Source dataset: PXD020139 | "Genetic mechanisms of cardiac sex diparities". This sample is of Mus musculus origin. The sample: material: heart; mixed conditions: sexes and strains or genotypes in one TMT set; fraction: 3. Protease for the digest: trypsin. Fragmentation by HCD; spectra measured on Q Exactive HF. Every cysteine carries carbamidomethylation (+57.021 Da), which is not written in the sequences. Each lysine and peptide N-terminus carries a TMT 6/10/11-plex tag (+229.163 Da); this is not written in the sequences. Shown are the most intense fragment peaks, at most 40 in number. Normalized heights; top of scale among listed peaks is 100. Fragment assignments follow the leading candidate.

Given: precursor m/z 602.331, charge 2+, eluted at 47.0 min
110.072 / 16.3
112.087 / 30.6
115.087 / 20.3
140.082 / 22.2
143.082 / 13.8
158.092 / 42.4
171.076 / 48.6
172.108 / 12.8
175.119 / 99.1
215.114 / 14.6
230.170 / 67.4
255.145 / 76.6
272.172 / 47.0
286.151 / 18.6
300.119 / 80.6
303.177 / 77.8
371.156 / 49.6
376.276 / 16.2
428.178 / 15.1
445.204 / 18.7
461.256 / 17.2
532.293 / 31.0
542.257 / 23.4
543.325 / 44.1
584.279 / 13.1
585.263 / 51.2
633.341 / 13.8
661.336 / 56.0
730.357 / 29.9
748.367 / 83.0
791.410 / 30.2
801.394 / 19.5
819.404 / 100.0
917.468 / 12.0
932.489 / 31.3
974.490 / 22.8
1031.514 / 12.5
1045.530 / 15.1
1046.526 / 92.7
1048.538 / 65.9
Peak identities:
  175.119 y1
  272.172 y2
  543.325 y5
  917.468 y9
  461.256 b3
  532.293 b4
  661.336 b5
  748.367 b6
  819.404 b7
  932.489 b8
  158.092 y1-17
  255.145 y2-17
  730.357 b6-18
  801.394 b7-18
  633.341 a5
  791.410 a7
  112.087 Imm-R-17
  230.170 tag ion
Ranked matches:
#1 GSSAESALPR, near certain
Mods: only the fixed ones | Formula: C47[13C]4H87N14[15N]O18 | Theoretical neutral mass: 1202.6458 Da | Explained intensity: 54% | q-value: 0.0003 | Protein match: Striated muscle-specific serine/threonine-protein kinase (Speg, Q62407) | Observed mass: 1202.647 Da | Stretches of unproven order: none